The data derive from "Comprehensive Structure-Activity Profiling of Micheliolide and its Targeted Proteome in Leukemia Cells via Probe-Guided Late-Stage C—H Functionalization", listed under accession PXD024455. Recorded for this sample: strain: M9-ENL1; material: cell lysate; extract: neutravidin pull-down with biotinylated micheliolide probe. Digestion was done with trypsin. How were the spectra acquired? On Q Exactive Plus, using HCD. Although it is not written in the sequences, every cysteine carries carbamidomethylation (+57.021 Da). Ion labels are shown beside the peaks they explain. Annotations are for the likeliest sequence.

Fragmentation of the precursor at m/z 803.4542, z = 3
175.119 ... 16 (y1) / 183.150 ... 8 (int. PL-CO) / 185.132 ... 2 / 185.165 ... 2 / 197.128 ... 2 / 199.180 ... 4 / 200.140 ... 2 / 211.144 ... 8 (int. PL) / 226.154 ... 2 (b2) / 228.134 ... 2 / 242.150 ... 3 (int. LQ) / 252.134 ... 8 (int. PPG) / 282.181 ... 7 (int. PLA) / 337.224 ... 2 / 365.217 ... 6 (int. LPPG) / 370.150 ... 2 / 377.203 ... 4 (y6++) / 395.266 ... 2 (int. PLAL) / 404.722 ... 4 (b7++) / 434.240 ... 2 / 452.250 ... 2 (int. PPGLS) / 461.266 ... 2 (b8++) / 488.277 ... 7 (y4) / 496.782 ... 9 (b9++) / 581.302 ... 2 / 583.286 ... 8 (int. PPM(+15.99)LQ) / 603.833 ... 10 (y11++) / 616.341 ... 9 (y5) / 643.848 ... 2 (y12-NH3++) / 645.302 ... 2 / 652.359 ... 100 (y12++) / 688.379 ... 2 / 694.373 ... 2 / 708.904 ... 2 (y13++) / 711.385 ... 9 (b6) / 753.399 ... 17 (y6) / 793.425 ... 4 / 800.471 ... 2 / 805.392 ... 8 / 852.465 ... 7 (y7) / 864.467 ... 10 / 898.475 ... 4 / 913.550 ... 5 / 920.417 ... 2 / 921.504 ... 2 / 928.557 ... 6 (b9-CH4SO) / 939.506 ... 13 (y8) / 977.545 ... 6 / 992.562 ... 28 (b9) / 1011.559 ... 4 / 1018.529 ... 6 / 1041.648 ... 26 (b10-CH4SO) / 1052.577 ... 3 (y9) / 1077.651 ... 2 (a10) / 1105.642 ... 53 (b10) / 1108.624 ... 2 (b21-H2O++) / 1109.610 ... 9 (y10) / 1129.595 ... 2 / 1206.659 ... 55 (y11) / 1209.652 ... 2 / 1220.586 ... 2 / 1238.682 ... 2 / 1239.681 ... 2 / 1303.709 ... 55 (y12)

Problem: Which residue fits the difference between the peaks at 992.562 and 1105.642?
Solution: Spacing 113.080 -> leucine or isoleucine (L/I), residue mass 113.084.

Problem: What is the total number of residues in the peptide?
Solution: The peptide has 22 residues.

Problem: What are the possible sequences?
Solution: KPPM(+15.99)LQPLALPPGLSVHQALER (near certain)